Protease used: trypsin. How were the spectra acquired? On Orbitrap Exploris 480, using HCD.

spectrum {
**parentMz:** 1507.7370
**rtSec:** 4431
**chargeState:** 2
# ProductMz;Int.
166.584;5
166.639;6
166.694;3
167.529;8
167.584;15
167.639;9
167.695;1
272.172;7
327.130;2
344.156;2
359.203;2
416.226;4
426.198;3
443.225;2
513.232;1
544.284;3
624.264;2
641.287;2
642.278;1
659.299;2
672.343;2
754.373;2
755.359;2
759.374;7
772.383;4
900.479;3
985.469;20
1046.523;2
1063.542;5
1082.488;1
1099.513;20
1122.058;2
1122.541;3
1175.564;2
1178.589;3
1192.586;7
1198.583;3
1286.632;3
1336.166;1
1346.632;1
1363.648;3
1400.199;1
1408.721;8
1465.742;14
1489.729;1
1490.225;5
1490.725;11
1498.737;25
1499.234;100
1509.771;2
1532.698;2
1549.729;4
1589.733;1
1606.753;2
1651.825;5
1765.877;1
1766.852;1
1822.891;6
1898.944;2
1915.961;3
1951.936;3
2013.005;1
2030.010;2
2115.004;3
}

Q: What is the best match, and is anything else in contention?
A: QSQVSELKYEGNWGPLVNPESQQGSPR
Chance of being right: 99%
Other contenders: none

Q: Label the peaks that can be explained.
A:
y2	272.172
b3-NH3	327.130
b3	344.156
y3	359.203
y4	416.226
b4-NH3	426.198
b4	443.225
b5-NH3	513.232
y5	544.284
b6-H2O	641.287
b6-NH3	642.278
b6	659.299
y6	672.343
b7-H2O	754.373
b7-NH3	755.359
y7	759.374
b7	772.383
b8	900.479
y9	985.469
b9-NH3	1046.523
b9	1063.542
y10-NH3	1082.488
y10	1099.513
y20++	1122.058
b10-NH3	1175.564
y21++	1178.589
b10	1192.586
y11	1198.583
y23++	1286.632
y24++	1336.166
b12-NH3	1346.632
b12	1363.648
y25++	1400.199
y13	1408.721
y14	1465.742
parent-H2O++	1498.737
parent-NH3++	1499.234
b13-NH3	1532.698
b13	1549.729
b14-NH3	1589.733
b14	1606.753
y15	1651.825
y16	1765.877
y17	1822.891
b17-NH3	1898.944
b17	1915.961
y18	1951.936
b18	2030.010
y19	2115.004

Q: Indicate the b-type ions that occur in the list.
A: b3, b4, b6, b7, b8, b9, b10, b12, b13, b14, b17 and b18.

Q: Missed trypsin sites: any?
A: 1 (after K8).

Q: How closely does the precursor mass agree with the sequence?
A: The m/z calculates to 1507.7338, so the error is +2.1 ppm.